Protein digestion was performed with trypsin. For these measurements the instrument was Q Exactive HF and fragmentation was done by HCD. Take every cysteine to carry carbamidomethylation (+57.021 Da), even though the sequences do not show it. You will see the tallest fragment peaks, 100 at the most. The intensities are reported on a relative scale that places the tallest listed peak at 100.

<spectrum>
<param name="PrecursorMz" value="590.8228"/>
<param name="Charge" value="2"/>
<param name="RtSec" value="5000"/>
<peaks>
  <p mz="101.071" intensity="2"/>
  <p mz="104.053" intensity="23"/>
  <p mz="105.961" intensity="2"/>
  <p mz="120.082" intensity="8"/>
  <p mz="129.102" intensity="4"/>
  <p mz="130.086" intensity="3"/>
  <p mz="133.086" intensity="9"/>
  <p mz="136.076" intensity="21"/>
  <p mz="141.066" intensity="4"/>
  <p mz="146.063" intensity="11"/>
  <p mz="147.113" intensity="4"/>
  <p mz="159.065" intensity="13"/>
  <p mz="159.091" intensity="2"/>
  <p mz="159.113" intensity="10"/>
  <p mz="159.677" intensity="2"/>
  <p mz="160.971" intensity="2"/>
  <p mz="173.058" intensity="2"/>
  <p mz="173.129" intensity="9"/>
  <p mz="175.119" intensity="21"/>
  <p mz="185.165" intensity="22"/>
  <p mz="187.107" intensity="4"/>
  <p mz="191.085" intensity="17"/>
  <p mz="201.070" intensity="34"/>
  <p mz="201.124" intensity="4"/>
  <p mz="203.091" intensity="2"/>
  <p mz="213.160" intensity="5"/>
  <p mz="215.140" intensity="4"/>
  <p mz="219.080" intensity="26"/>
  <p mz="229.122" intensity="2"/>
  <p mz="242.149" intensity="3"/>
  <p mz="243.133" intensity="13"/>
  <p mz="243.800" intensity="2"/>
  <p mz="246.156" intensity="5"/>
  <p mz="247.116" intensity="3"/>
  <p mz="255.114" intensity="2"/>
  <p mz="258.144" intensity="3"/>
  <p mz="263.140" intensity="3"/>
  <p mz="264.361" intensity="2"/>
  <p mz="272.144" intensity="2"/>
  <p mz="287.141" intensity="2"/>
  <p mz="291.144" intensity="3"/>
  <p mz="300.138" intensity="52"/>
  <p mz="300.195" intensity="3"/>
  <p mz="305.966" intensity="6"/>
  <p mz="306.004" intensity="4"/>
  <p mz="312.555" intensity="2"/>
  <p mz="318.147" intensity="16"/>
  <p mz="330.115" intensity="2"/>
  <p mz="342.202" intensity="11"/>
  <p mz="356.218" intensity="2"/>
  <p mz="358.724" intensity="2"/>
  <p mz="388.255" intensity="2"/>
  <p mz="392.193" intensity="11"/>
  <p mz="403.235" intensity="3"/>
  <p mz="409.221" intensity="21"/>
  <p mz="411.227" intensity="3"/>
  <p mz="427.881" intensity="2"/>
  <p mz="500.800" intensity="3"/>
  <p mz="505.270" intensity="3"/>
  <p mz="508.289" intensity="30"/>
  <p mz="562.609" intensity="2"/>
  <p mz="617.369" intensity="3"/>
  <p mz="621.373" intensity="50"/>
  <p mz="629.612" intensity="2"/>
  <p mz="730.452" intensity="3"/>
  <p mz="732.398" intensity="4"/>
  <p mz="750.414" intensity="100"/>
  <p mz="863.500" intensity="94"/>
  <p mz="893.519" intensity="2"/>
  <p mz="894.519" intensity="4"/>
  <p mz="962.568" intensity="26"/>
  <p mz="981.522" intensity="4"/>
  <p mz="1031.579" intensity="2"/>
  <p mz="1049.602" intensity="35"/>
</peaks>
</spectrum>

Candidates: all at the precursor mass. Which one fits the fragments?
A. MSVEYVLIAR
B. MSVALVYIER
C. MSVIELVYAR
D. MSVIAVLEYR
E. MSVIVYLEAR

Choice C (MSVIELVYAR).

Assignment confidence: confident
Labelled peaks:
M immonium 104.053
Y immonium 136.076
int. SV-CO 159.113
y1 175.119
int. VI-CO 185.165
int. SV 187.107
a2 191.085
b2-H2O 201.070
int. VI 213.160
int. IE-CO 215.140
b2 219.080
int. IE 243.133
y2 246.156
int. VY 263.140
b3-H2O 300.138
int. SVI 300.195
b3 318.147
int. VIE 342.202
int. IEL 356.218
y3-NH3 392.193
y3 409.221
int. ELVY 505.270
y4 508.289
y5 621.373
y6 750.414
y7 863.500
y8 962.568
y9 1049.602